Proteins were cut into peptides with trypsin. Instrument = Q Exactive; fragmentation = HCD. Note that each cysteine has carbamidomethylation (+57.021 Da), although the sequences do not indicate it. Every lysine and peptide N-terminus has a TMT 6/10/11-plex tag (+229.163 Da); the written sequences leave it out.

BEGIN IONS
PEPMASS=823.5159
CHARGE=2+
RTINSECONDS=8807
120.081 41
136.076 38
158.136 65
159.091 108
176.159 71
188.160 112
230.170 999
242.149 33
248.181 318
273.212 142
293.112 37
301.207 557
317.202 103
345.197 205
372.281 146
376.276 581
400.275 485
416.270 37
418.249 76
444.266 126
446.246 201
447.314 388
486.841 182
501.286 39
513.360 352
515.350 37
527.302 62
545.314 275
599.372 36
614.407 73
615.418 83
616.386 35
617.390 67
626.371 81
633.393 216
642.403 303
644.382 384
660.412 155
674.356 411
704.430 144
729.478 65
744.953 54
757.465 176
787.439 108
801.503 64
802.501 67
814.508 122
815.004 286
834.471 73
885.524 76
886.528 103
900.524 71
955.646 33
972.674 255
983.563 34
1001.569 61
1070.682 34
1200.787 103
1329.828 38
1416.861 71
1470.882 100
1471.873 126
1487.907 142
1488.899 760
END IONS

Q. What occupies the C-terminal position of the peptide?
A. That is lysine (K).

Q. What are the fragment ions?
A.
m/z 376.28: y1
m/z 972.67: y6
m/z 486.84: y6(2+)
m/z 1200.79: y8
m/z 1329.83: y9
m/z 317.20: b1
m/z 446.25: b2
m/z 674.36: b4
m/z 787.44: b5
m/z 900.52: b6
m/z 1001.57: b7
m/z 515.35: y2-NH3
m/z 729.48: y4-NH3
m/z 955.65: y6-NH3
m/z 1070.68: y7-NH3
m/z 983.56: b7-H2O
m/z 418.25: a2
m/z 814.51: parent-H2O(2+)
m/z 815.00: parent-NH3(2+)
m/z 230.17: tag ion

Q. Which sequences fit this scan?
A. SEIDLLTIRK, probability 0.99

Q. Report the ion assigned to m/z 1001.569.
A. m/z 1001.569 = b7; the first 7 residues (SEIDLLT), charge 1+.

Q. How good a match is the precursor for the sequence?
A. Theory gives m/z 823.5163; the error is then -0.5 ppm.

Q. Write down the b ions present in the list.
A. b1, b2, b4, b5, b6 and b7.